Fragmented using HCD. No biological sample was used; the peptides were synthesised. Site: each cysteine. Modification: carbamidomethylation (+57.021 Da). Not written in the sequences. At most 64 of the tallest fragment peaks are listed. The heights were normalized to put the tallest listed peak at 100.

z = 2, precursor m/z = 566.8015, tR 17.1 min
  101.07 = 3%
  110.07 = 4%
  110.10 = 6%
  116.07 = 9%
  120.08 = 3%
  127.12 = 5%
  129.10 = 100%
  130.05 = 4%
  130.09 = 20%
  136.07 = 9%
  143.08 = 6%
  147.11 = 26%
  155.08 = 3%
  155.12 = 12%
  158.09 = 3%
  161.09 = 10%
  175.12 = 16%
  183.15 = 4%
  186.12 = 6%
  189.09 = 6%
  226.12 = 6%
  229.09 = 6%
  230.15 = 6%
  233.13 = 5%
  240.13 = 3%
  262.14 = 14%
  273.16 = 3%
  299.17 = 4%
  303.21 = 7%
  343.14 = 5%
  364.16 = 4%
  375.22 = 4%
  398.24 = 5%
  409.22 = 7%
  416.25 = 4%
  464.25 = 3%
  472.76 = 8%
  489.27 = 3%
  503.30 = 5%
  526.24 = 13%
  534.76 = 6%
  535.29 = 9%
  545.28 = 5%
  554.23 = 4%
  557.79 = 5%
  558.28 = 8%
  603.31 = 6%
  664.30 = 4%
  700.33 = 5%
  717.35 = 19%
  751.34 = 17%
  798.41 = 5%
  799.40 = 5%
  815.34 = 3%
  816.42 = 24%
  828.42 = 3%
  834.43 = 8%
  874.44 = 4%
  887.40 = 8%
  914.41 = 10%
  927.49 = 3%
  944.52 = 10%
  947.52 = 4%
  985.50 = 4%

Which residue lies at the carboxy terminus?
Lysine, symbol K.

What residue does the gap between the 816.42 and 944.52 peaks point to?
Delta = 128.10; match: lysine (K) (residue mass 128.09).

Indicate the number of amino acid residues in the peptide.
10 residues in total.

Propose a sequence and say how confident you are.
STKVNNNLDK
Certainty: 0.99
Next best: nothing close

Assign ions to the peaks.
129.10 is y1-H2O; 147.11 is y1; 816.42 is y7; 130.09 is y1-NH3; 717.35 is y6; 262.14 is y2; 161.09 is a2; 944.52 is y8; 558.28 is parent-NH3^2+; 472.76 is y8^2+; 603.31 is y5; 189.09 is b2; 343.14 is int. NNN; 798.41 is y7-H2O; 700.33 is y6-NH3; 398.24 is b4-H2O; 557.79 is parent-H2O^2+; 799.40 is y7-NH3; 375.22 is y3; 416.25 is b4; 299.17 is b3-H2O; 927.49 is y8-NH3; 489.27 is y4; 464.25 is y8-NH3^2+